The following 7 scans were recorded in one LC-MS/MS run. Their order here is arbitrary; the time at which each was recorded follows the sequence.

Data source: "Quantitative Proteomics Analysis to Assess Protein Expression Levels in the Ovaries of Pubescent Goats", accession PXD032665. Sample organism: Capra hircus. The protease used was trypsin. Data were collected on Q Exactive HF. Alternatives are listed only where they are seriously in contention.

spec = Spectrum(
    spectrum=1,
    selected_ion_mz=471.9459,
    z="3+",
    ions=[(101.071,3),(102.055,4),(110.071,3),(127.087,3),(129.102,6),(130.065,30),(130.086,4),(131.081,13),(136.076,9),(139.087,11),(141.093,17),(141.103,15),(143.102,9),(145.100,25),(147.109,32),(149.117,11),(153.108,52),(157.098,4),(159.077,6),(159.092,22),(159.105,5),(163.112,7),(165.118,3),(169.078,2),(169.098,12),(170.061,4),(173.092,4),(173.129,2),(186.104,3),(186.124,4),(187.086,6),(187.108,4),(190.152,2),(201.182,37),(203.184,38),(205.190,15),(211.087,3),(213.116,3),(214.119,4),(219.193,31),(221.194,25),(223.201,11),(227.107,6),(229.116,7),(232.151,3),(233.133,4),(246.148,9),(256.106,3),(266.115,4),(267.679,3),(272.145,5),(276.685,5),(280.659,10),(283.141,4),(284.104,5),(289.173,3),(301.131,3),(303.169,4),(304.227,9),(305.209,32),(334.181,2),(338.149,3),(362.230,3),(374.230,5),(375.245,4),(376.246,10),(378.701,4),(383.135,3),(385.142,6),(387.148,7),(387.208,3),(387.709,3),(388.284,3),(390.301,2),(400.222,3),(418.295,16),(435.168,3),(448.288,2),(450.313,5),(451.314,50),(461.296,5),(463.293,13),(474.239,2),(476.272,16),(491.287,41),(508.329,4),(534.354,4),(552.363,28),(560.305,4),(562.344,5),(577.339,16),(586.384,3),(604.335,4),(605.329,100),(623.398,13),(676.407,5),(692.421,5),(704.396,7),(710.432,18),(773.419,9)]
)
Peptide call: (itraq8)-WNVSATK(itraq8) [0.99]
Annotated peaks: {"W immonium": 159.092, "y2-H2O++": 267.679, "y2++": 276.685, "intact tag": 305.209, "y1": 451.314, "a1": 463.293, "b1": 491.287, "y2-H2O": 534.354, "y2": 552.363, "a2": 577.339, "b2": 605.329, "y3": 623.398, "a3": 676.407, "y4-H2O": 692.421, "b3": 704.396, "y4": 710.432, "b4-H2O": 773.419}
RT: 33.0 min

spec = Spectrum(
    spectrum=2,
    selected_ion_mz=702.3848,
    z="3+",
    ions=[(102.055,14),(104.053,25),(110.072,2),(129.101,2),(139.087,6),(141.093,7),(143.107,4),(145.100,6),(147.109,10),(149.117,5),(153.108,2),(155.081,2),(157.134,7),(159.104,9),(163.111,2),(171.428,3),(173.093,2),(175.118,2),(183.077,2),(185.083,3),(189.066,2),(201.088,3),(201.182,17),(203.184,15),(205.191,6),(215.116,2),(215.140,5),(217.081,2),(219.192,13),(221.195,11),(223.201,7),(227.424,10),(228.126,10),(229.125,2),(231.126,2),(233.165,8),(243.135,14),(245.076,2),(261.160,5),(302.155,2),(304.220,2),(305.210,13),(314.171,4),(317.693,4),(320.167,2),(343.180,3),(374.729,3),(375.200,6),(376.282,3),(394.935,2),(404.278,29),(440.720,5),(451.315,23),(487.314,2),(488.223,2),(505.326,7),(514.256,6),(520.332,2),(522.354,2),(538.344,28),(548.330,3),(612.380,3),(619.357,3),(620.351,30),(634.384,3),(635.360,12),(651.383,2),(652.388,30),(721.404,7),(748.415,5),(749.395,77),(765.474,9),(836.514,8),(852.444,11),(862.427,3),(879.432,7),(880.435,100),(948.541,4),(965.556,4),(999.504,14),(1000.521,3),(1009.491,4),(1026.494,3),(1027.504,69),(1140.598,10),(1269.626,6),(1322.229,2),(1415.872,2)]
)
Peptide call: (itraq8)-VTDEMFLEALNSK(itraq8) [0.99]
Annotated peaks: {"E immonium": 102.055, "M immonium": 104.053, "internal-EA-CO": 173.093, "internal-EA-H2O": 183.077, "internal-EA": 201.088, "internal-LE-CO": 215.140, "internal-TD": 217.081, "internal-FL-CO": 233.165, "internal-LE": 243.135, "internal-DE": 245.076, "internal-FL": 261.160, "intact tag": 305.210, "internal-LEA": 314.171, "y3-H2O++": 317.693, "y4-NH3++": 374.729, "a1": 376.282, "b1": 404.278, "y1": 451.315, "b2-H2O": 487.314, "b2": 505.326, "y2-H2O": 520.332, "y2": 538.344, "b3": 620.351, "y3-H2O": 634.384, "y3-NH3": 635.360, "y3": 652.388, "a4": 721.404, "b4": 749.395, "y4": 765.474, "y5": 836.514, "a5": 852.444, "b5-H2O": 862.427, "b5": 880.435, "y6": 965.556, "a6": 999.504, "b6-H2O": 1009.491, "b6": 1027.504, "b7": 1140.598, "b8": 1269.626}
RT: 54.9 min

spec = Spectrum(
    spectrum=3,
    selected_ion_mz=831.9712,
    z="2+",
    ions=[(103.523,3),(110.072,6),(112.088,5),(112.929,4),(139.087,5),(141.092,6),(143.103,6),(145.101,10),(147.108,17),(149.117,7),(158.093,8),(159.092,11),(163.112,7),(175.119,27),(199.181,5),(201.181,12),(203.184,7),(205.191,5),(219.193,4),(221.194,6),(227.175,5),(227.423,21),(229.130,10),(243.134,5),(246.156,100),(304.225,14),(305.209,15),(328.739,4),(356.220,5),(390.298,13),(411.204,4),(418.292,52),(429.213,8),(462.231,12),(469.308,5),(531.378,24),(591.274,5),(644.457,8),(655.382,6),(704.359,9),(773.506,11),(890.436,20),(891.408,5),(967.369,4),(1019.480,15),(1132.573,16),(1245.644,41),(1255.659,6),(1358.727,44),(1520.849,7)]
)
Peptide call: (itraq8)-ILIEWLETDAR [0.99]
Annotated peaks: {"R-NH3 immonium": 112.088, "y1-NH3": 158.093, "W immonium": 159.092, "y1": 175.119, "internal-LI-CO": 199.181, "internal-LI": 227.175, "y2-NH3": 229.130, "internal-IE": 243.134, "y2": 246.156, "internal-LIE": 356.220, "a1": 390.298, "internal-IEW-H2O": 411.204, "b1": 418.292, "internal-IEW": 429.213, "y4": 462.231, "b2": 531.378, "y5": 591.274, "b3": 644.457, "y6": 704.359, "b4": 773.506, "y7": 890.436, "y8": 1019.480, "y9": 1132.573, "y10": 1245.644}
RT: 59.4 min

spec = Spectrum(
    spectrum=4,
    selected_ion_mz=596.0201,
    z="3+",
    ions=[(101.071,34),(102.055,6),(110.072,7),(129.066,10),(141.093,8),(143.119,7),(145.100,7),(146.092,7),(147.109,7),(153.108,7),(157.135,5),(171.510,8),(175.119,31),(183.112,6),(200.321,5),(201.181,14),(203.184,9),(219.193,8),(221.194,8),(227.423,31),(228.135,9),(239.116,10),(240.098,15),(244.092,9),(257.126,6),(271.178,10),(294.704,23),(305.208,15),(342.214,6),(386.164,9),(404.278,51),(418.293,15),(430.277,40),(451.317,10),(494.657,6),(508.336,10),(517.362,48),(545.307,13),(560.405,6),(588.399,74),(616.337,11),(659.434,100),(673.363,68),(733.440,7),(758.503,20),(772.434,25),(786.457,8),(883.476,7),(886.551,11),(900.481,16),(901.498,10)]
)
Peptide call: (itraq8)-VLAAVQQVGADAALR [0.99]
Annotated peaks: {"Q immonium": 101.071, "internal-GA": 129.066, "y1": 175.119, "internal-GAD": 244.092, "y2-NH3": 271.178, "intact tag": 305.208, "y3-NH3": 342.214, "b1": 404.278, "y4": 430.277, "b2": 517.362, "y5": 545.307, "a3": 560.405, "b3": 588.399, "y6": 616.337, "b4": 659.434, "y7": 673.363, "b5": 758.503, "y8": 772.434, "b6": 886.551, "y9": 900.481}
RT: 55.8 min

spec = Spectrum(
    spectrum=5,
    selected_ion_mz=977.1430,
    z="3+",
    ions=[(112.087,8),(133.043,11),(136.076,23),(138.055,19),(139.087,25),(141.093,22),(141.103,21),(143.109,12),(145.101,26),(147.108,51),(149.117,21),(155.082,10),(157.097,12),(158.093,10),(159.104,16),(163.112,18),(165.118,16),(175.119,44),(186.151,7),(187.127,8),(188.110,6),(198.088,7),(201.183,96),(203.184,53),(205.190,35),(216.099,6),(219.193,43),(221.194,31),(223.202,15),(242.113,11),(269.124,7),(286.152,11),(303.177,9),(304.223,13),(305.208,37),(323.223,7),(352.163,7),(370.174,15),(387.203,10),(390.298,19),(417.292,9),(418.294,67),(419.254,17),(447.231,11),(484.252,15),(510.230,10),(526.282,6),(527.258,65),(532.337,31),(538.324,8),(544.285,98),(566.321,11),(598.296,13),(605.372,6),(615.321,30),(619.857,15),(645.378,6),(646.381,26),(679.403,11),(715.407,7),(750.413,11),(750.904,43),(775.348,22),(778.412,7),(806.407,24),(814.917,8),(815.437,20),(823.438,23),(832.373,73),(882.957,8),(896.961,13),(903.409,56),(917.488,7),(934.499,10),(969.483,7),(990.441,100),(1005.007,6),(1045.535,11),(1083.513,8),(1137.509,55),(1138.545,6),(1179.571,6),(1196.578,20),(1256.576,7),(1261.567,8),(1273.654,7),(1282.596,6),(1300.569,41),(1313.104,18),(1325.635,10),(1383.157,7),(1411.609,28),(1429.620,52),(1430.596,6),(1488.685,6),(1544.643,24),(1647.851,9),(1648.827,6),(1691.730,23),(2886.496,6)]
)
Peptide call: (itraq8)-INNC(cam)K(itraq8)FDEYFSAGC(cam)APGSQR [0.99]
Annotated peaks: {"R-NH3 immonium": 112.087, "C(cam) immonium": 133.043, "Y immonium": 136.076, "internal-PG": 155.082, "y1-NH3": 158.093, "y1": 175.119, "internal-SQ-H2O": 198.088, "internal-SQ": 216.099, "internal-PGS": 242.113, "y2-NH3": 286.152, "y2": 303.177, "internal-PGSQ": 370.174, "a1": 390.298, "b1": 418.294, "y4": 447.231, "y5-H2O": 526.282, "y5-NH3": 527.258, "b2": 532.337, "y5": 544.285, "y6-NH3": 598.296, "y6": 615.321, "b5++": 619.857, "b3": 646.381, "b7++": 750.904, "y7": 775.348, "a4": 778.412, "b4": 806.407, "b8++": 815.437, "y8": 832.373, "b9++": 896.961, "y9": 903.409, "y10": 990.441, "b11-H2O++": 1005.007, "y11": 1137.509, "y19++": 1256.576, "y12": 1300.569, "y13-H2O": 1411.609, "y13": 1429.620, "y14": 1544.643, "y15": 1691.730}
RT: 41.9 min

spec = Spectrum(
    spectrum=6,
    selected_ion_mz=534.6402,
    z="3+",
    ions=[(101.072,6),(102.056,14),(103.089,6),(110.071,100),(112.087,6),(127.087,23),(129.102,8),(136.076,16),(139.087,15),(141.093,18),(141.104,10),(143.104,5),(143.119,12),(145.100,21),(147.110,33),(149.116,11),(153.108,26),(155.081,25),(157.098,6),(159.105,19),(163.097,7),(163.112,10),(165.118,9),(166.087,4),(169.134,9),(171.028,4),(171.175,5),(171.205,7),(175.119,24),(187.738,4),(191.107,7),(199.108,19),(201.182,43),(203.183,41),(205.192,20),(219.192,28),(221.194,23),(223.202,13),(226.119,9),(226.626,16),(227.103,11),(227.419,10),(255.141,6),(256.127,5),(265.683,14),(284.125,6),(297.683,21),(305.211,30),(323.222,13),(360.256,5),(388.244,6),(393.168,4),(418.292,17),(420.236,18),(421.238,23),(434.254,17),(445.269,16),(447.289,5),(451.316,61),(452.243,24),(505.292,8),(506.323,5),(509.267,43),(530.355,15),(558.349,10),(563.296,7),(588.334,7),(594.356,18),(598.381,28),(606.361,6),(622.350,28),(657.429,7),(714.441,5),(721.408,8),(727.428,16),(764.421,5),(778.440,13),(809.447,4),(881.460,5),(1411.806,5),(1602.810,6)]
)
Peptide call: (itraq8)-M(ox)GIVGPEFK(itraq8) [0.99]
Annotated peaks: {"E immonium": 102.056, "intact tag": 305.211, "b2-CH4SO": 445.269, "y1": 451.316, "b1": 452.243, "b2": 509.267, "b3-CH4SO": 558.349, "a3": 594.356, "y2": 598.381, "b3": 622.350, "b5-CH4SO": 714.441, "b4": 721.408, "y3": 727.428, "b5": 778.440}
RT: 37.9 min

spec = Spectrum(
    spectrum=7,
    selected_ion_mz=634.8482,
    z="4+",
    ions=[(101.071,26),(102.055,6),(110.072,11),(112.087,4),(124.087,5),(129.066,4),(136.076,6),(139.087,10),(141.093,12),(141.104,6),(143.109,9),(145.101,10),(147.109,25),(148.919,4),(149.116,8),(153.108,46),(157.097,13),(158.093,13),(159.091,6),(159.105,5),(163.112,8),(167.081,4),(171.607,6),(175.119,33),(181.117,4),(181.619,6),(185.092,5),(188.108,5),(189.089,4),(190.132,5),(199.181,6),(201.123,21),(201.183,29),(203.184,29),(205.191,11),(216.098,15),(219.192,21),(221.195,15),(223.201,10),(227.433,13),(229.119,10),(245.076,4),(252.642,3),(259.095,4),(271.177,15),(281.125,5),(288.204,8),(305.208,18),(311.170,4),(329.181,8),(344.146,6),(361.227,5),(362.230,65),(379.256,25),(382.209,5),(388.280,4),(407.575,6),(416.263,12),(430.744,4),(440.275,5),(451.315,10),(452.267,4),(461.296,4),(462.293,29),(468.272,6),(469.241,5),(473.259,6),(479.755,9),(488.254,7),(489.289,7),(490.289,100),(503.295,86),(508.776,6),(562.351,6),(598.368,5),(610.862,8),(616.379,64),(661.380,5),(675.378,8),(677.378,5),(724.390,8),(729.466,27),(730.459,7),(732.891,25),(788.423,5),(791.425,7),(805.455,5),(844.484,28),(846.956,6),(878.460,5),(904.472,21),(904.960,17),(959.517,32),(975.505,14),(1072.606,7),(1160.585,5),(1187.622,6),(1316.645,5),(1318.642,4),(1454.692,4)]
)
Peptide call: (itraq8)-GQPSNK(itraq8)EDIDDLLSQLR [0.99]
Annotated peaks: {"Q immonium": 101.071, "E immonium": 102.055, "R-NH3 immonium": 112.087, "internal-PS-CO": 157.097, "y1-NH3": 158.093, "internal-PS-H2O": 167.081, "y1": 175.119, "internal-PS": 185.092, "internal-LS": 201.123, "internal-SQ": 216.098, "internal-DI": 229.119, "internal-ED": 245.076, "y2-NH3": 271.177, "y2": 288.204, "internal-LSQ-H2O": 311.170, "internal-LSQ": 329.181, "internal-DID": 344.146, "b1": 362.230, "y3": 416.263, "a2": 462.293, "b2-NH3": 473.259, "b2": 490.289, "y4": 503.295, "internal-K(itraq8)E": 562.351, "y5-H2O": 598.368, "b6++": 610.862, "y5": 616.379, "b7++": 675.378, "internal-K(itraq8)ED": 677.378, "b8-NH3++": 724.390, "y6": 729.466, "b8++": 732.891, "b5": 788.423, "internal-NK(itraq8)ED": 791.425, "y7": 844.484, "b10++": 846.956, "b11++": 904.472, "y8": 959.517, "internal-PSNK(itraq8)ED": 975.505, "y9": 1072.606, "y10": 1187.622, "y11": 1316.645}
RT: 49.9 min